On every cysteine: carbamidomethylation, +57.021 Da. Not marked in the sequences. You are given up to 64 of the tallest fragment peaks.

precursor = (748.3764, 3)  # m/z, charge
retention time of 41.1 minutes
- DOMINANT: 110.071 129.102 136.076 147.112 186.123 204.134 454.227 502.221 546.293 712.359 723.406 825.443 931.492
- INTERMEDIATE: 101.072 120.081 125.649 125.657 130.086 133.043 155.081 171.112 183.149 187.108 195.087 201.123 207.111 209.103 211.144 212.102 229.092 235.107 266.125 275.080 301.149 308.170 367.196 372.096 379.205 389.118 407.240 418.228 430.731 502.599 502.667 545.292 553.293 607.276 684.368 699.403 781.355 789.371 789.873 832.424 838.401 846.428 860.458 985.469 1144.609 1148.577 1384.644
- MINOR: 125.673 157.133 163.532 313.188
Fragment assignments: immonium H at 110.071, y_1-H2O at 129.102, y_1-NH3 at 130.086, immonium C(cam) at 133.043, immonium Y at 136.076, y_1 at 147.112, internal GP at 155.081, internal VA at 171.112, internal PL-CO at 183.149, b_2 at 186.123, y_2-NH3 at 187.108, internal HG at 195.087, y_2 at 204.134, internal AH at 209.103, internal PL at 211.144, internal GGP at 212.102, internal NN at 229.092, internal AHG at 266.125, internal CN at 275.080, b_3 at 301.149, internal VAH at 308.170, y_3 at 367.196, internal AHGI at 379.205, internal CNN at 389.118, internal HGIV at 407.240, y_8++ at 430.731, y_4 at 454.227, b_6 at 502.221, y_5 at 553.293, b_12++ at 607.276, a_8 at 684.368, b_8 at 712.359, y_7 at 723.406, b_16++ at 789.371, b_16++ iso1 at 789.873, b_9 at 825.443, y_8 at 860.458, y_9 at 931.492, b_10 at 985.469, y_11 at 1144.609
Candidate: KGDSGGPLLCNNVAHGIVSYGK - 99%
Mods: only the fixed ones
Molecular formula: C96H155N29O31S
Calculated monoisotopic mass: 2242.1165 Da
Precursor mass error: -4.0 ppm
From protein: Cathepsin G (CTSG, P08311)
Protein's organism: Homo sapiens
Specificity: one end was not made by the enzyme

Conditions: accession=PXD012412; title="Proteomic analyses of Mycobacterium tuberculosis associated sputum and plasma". Species in the dataset: Mycobacterium tuberculosis and Homo sapiens. Digestion protease: trypsin. These are HCD spectra acquired on Q Exactive.